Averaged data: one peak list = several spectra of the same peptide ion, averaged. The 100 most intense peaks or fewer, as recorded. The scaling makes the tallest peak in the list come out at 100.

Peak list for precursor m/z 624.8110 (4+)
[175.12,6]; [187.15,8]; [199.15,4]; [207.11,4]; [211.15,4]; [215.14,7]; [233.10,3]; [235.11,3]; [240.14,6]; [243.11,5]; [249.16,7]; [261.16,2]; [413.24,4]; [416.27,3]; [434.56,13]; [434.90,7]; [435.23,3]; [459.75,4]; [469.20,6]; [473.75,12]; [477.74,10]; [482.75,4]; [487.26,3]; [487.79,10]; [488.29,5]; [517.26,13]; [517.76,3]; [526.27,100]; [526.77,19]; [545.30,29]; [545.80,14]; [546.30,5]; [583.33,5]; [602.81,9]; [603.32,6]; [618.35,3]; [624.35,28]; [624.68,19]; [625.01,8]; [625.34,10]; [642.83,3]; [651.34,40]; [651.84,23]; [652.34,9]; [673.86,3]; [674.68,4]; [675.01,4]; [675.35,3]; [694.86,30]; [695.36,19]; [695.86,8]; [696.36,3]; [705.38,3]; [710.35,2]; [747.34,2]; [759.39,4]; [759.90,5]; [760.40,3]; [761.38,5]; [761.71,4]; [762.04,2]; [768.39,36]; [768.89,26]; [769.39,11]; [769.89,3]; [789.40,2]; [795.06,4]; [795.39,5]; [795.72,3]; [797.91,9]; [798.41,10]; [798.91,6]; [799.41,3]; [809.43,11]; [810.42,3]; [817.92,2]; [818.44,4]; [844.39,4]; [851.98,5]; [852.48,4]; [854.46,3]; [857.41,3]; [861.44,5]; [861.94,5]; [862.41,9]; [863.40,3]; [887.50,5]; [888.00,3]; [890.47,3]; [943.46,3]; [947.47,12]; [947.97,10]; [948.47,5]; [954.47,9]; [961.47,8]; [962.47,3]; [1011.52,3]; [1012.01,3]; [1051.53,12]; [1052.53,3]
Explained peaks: y1 +R 175.12, y6 705.38, y8(2+) +RI 487.79, y9(2+) +D 545.30, y10(2+) +D 602.81, y11(2+) +P 651.34, y11(3+) 434.56, y12(2+) +S 694.86, y13(2+) +F 768.39, y14(2+) +V 817.92, y15(2+) +S 861.44, y17(2+) +GD 947.47, y18(2+) +K 1011.52, y18(3+) 674.68, y20(3+) +ME 761.38, y21(3+) +T 795.06, b2 +LT 215.14, b8 862.41, b9 +V 961.47, y11-17(2+) 642.83, y13-18(2+) 759.39, b8-18 844.39, b9-18 943.46, a2 187.15, FS-28 internal 207.11, TM internal 233.10, FS internal 235.11, y11(3+) iso1 434.90, y11(3+) iso2 435.23, y8(2+) iso1 488.29, y9(2+) iso1 545.80, y9(2+) iso2 546.30, y10(2+) iso1 603.32, y11(2+) iso1 651.84, y11(2+) iso2 652.34, y18(3+) iso1 675.01, y18(3+) iso2 675.35, y12(2+) iso1 695.36, y12(2+) iso2 695.86, y12(2+) iso3 696.36, y13-18(2+) iso1 759.90, y13-18(2+) iso2 760.40, y20(3+) iso1 761.71, y20(3+) iso2 762.04, y13(2+) iso1 768.89, y13(2+) iso2 769.39, y13(2+) iso3 769.89, y21(3+) iso1 795.39, y21(3+) iso2 795.72, y15(2+) iso1 861.94, b8 iso1 863.40, y17(2+) iso1 947.97, y17(2+) iso2 948.47, b9 iso1 962.47, y18(2+) iso1 1012.01
Peptide matches:
1) LTMEKGDSVFSPDDRIGQLTMR (prob. 0.99)
Modified residues: none
Bonds covered: 14 of 21
From protein: Argininosuccinate synthase (argG, P0A6E4)
Location: 387-408
Order taken from the database: M3-E4, G6-D7, R15-I16, G17-M21

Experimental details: Taxon: Escherichia coli. Peptide fragmentation: HCD.